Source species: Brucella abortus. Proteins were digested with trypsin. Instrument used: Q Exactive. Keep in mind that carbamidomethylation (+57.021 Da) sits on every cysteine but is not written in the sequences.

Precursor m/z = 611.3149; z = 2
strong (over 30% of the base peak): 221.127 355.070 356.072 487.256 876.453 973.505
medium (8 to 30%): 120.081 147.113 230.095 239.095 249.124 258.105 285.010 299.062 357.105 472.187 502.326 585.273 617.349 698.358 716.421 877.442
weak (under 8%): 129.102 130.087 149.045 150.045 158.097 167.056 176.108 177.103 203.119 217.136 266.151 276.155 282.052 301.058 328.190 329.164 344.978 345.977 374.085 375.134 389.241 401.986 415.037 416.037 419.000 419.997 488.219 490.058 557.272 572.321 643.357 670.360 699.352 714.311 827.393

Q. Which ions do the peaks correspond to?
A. y1 at 147.113, y2 at 276.155, y3 at 389.241, y4 at 502.326, y5 at 617.349, y6 at 716.421, y7 at 876.453, y8 at 973.505, y8^2 at 487.256, b2 at 249.124, y1-H2O at 129.102, y1-NH3 at 130.087, a2 at 221.127, VDI internal at 328.190, CVD internal at 375.134, PCVD internal at 472.187, CVDI internal at 488.219, PCVDI internal at 585.273, PCVDIL internal at 698.358, immonium F at 120.081

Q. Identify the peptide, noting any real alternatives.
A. TFPCVDILEK (confidence 99%)

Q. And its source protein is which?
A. Carbonic anhydrase (BAB1_1837, Q2YLK1), residues 172 to 181.

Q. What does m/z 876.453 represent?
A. The signal at m/z 876.453 corresponds to y7, namely the last 7 residues (CVDILEK), charge 1+.